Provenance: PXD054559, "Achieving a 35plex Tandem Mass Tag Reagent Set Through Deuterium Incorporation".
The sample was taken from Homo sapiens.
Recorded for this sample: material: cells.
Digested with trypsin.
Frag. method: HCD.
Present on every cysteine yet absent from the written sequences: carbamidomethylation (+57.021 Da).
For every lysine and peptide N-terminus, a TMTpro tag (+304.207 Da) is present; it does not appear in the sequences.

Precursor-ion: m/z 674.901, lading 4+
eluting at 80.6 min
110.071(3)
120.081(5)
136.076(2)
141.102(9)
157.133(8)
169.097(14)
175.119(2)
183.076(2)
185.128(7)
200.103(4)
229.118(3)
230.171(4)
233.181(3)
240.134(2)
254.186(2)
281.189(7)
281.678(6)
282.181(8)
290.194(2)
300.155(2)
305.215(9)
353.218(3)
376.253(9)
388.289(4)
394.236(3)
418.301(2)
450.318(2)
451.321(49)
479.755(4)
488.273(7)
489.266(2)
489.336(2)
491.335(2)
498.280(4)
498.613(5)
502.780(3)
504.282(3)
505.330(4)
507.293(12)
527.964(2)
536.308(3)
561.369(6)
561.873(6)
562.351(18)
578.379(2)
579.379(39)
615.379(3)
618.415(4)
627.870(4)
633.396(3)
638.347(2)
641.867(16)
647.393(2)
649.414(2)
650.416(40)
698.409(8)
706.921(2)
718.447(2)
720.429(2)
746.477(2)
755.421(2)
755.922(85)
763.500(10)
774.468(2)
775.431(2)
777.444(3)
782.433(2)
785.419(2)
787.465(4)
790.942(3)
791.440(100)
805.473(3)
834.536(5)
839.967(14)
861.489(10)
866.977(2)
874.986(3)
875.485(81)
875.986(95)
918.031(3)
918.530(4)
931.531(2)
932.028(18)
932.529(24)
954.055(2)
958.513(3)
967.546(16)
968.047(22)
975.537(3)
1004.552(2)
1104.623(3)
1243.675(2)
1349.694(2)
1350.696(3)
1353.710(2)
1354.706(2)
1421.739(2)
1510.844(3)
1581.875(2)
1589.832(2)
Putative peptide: AMPNTRPPIIDAPALALAQK [0.99]
Modifications: only the fixed ones
Chemical formula: C109[13C]14H208N28[15N]4O32S
Calculated mass: 2695.5704 Da
Explained intensity: 83%
Protein: Multifunctional protein CAD (CAD, P27708)
Position in protein: 1502-1521
Neutral mass: 2695.575 Da
Termini: one end was not made by the enzyme
Ions assigned:
b12++ 791.44
b14++ isotope 875.99
b11++ 755.92
b14++ 875.49
y1 451.32
y3 650.42
y2 579.38
b15++ isotope 932.53
b16++ isotope 968.05
b15++ 932.03
y2-NH3 562.35
b16++ 967.55
b9++ 641.87
b13++ 839.97
AP internal 169.10
b2 507.29
y4 763.50
b1 376.25
AP-CO internal 141.10
cleaved tag 305.22
b10++ 698.41
PAL internal 282.18
AL-CO internal 157.13
b6++ 488.27
AL internal 185.13
y2-NH3++ 281.68
y2-H2O 561.37
y5 834.54
b6-NH3++ 479.76
AQ internal 200.10
APAL internal 353.22
y3-NH3 633.40
PPIID internal 536.31
b6-NH3 958.51
b6 975.54
ID internal 229.12
b11 1510.84
b12-H2O++ 782.43
b12 1581.88
y2++ 290.19
APA internal 240.13
IDA internal 300.16
y4-NH3 746.48
b14-NH3++ 866.98